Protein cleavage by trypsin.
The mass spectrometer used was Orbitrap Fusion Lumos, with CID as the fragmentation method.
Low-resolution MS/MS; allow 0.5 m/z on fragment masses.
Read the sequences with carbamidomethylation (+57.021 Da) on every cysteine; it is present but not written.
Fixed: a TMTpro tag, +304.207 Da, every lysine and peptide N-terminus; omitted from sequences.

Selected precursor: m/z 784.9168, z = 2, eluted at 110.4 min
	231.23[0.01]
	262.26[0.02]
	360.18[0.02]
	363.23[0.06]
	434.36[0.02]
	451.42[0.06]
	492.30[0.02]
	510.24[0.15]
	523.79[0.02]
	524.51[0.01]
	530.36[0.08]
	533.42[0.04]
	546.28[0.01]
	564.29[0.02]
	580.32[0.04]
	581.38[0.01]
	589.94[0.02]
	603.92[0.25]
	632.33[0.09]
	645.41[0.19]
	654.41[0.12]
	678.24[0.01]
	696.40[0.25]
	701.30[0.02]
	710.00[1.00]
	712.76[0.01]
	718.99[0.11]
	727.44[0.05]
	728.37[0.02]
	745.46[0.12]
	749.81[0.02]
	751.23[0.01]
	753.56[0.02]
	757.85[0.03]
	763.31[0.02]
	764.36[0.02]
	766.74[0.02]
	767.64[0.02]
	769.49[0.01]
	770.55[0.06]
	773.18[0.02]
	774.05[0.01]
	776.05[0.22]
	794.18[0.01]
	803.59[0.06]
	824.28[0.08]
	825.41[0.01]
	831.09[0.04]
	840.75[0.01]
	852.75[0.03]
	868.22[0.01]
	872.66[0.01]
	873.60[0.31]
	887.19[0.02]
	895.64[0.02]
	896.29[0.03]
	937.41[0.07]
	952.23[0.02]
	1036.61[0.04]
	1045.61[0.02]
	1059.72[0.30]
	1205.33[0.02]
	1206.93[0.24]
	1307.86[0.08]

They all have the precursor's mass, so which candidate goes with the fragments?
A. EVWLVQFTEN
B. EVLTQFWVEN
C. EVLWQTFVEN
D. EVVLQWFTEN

Best fit: D
Ion matches (b and y): 10 for A, 5 for B, 5 for C and 15 for D.

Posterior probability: 0.99
Fragment assignments: 262.26: y2, 363.23: y3, 510.24: y4, 533.42: b2, 632.33: b3, 696.40: y5, 727.44: b4-H2O, 728.37: b4-H2O isotope, 745.46: b4, 776.05: parent-H2O++, 824.28: y6, 825.41: y6 isotope, 873.60: b5, 937.41: y7, 1036.61: y8, 1059.72: b6, 1206.93: b7, 1307.86: b8